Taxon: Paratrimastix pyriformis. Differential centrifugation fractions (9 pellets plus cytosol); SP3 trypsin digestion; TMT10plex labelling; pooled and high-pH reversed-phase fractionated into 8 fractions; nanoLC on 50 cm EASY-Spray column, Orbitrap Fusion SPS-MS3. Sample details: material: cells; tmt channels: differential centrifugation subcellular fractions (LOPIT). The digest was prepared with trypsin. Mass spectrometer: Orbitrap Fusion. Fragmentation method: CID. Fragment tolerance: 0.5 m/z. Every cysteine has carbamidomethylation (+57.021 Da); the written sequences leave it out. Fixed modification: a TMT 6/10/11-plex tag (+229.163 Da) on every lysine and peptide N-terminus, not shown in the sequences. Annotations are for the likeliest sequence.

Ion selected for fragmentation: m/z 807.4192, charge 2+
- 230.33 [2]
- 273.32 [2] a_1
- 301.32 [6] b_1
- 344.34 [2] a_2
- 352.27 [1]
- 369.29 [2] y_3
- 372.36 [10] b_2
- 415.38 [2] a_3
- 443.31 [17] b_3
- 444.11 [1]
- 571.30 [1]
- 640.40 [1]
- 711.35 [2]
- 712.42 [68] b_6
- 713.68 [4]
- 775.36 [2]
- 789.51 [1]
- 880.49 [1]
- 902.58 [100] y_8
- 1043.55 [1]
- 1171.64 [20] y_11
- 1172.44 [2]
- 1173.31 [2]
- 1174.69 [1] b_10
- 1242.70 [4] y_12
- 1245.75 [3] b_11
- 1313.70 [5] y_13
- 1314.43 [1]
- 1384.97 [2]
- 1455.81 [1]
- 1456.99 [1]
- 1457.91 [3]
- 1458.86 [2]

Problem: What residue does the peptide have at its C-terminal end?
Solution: Arginine, written R.

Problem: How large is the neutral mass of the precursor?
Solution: Neutral mass = 2 × (m/z − 1.00728) = 1612.824 Da.

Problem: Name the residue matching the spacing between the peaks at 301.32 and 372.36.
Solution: The match is alanine (A): gap 71.04, residue mass 71.04.

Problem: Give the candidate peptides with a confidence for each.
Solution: AAAPGDPAYMAPPR
Posterior probability: 99%